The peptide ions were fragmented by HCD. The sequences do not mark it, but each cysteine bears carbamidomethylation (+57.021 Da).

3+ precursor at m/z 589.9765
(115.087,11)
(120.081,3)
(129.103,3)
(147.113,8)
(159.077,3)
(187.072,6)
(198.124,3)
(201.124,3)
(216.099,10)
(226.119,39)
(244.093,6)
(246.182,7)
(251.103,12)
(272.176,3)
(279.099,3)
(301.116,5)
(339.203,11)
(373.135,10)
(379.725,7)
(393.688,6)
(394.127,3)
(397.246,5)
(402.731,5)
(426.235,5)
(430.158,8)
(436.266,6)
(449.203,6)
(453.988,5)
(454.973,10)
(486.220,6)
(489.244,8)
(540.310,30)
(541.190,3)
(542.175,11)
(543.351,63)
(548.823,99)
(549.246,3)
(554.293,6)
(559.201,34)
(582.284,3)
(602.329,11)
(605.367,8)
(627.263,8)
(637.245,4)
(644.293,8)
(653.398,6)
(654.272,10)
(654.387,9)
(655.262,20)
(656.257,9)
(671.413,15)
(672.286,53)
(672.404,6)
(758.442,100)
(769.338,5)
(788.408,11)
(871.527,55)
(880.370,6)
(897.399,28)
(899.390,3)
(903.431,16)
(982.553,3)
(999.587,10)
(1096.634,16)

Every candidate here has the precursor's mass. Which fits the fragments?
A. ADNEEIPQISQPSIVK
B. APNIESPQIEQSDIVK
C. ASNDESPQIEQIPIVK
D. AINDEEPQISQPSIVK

A, namely ADNEEIPQISQPSIVK. Ion matches (b and y): 20 for A, 2 for B, 3 for C and 15 for D.

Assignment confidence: near certain
Ion assignments:
- 129.10: y1-H2O
- 147.11: y1
- 159.08: a2
- 187.07: b2
- 198.12: internal PQ-CO
- 201.12: internal IS
- 216.10: internal SQ
- 226.12: internal PQ
- 244.09: internal NE
- 246.18: y2
- 272.18: y5++
- 301.12: b3
- 339.20: internal IPQ
- 373.14: internal NEE
- 379.73: y7++
- 397.25: internal PSIV
- 426.24: internal PQIS
- 430.16: b4
- 436.27: y8++
- 486.22: internal NEEI
- 540.31: y10-NH3++
- 541.19: b5-H2O
- 542.18: b5-NH3
- 543.35: y5
- 548.82: y10++
- 554.29: internal PQISQ
- 559.20: b5
- 605.37: y11++
- 644.29: a6
- 653.40: y6-H2O
- 654.27: b6-H2O
- 654.39: y6-NH3
- 655.26: b6-NH3
- 671.41: y6
- 672.29: b6
- 758.44: y7
- 769.34: b7
- 871.53: y8
- 880.37: b8-NH3
- 897.40: b8
- 982.55: y9-NH3
- 999.59: y9
- 1096.63: y10